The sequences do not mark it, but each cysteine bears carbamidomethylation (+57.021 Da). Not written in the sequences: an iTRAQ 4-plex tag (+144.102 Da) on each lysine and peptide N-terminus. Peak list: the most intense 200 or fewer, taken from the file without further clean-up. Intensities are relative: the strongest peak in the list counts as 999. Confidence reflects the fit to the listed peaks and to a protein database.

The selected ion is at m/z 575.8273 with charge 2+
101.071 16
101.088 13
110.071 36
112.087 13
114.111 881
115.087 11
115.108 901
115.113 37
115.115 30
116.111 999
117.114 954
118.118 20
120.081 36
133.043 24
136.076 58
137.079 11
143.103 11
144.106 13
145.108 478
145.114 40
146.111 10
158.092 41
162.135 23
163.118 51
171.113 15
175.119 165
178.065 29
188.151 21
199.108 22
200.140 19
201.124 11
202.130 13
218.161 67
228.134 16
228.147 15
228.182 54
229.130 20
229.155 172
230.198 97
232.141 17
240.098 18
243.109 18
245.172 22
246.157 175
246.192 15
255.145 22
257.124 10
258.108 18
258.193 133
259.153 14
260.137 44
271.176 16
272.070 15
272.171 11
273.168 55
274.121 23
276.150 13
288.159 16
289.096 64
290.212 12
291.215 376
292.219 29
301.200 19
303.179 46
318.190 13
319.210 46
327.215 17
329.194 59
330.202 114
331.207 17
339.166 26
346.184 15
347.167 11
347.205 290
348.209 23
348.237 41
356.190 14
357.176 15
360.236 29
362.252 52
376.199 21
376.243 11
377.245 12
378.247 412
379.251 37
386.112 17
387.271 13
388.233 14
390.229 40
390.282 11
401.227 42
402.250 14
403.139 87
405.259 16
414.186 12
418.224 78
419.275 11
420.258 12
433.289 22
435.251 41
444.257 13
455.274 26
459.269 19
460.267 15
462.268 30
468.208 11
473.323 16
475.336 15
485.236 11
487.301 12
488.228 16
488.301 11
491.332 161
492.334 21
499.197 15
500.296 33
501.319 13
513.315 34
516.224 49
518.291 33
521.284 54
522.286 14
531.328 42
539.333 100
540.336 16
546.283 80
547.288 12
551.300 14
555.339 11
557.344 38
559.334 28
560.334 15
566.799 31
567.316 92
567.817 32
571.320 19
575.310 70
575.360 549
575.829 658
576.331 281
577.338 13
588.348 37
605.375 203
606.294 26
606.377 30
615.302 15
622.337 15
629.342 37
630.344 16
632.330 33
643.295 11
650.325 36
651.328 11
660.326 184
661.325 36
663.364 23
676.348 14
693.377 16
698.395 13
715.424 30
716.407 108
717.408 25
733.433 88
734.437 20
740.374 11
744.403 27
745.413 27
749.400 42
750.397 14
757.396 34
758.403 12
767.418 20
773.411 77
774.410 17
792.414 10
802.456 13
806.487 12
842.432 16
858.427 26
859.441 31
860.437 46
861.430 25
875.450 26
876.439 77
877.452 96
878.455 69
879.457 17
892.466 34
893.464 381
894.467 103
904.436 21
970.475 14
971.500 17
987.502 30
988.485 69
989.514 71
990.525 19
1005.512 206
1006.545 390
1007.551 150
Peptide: ICQNLSK
Probability correct: 99%
Other possibilities: -
Modifications: only the fixed ones | Molecular formula: C43[13C]6H87N13[15N]2O14S | Precursor error: -1.7 ppm | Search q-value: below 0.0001 | Source protein: Vitamin D-binding protein (Gc, P21614) | Residues: 285-291
What each peak is:
| m/z | ion |
|---|---|
| 291.215 | y1 |
| 378.247 | y2 |
| 491.332 | y3 |
| 605.375 | y4 |
| 733.433 | y5 |
| 893.464 | y6 |
| 258.193 | b1 |
| 418.224 | b2 |
| 546.283 | b3 |
| 660.326 | b4 |
| 773.411 | b5 |
| 860.437 | b6 |
| 360.236 | y2-H2O |
| 473.323 | y3-H2O |
| 588.348 | y4-NH3 |
| 715.424 | y5-H2O |
| 716.407 | y5-NH3 |
| 875.450 | y6-H2O |
| 876.439 | y6-NH3 |
| 643.295 | b4-NH3 |
| 842.432 | b6-H2O |
| 230.198 | a1 |
| 390.229 | a2 |
| 518.291 | a3 |
| 632.330 | a4 |
| 745.413 | a5 |
| 567.316 | precursor-NH3^2+ |
| 575.829 | precursor^2+ |
| 356.190 | int(QNL) |
| 403.139 | int(CQN) |
| 516.224 | int(CQNL) |
| 101.071 | Imm-Q |
| 133.043 | Imm-C(cam) |
| 145.108 | cleaved tag |
| 114.111 | reporter ion |
| 115.108 | reporter ion |
| 115.113 | reporter ion |
| 115.115 | reporter ion |
| 116.111 | reporter ion |
| 117.114 | reporter ion |
| 118.118 | reporter ion iso1 |
| 146.111 | cleaved tag iso1 |
| 292.219 | y1 iso1 |
| 379.251 | y2 iso1 |
| 492.334 | y3 iso1 |
| 547.288 | b3 iso1 |
| 567.817 | precursor-NH3^2+ iso1 |
| 576.331 | precursor^2+ iso1 |
| 606.377 | y4 iso1 |
| 661.325 | b4 iso1 |
| 717.408 | y5-NH3 iso1 |
| 734.437 | y5 iso1 |
| 774.410 | b5 iso1 |
| 894.467 | y6 iso1 |

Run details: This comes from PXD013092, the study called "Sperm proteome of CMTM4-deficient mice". Taxon: Mus musculus. Recorded for this sample: material: sperm; itraq mix: Cmtm4 knockout and wild type. Digestion protease: trypsin. The mass spectrometer used for acquisition was Q Exactive.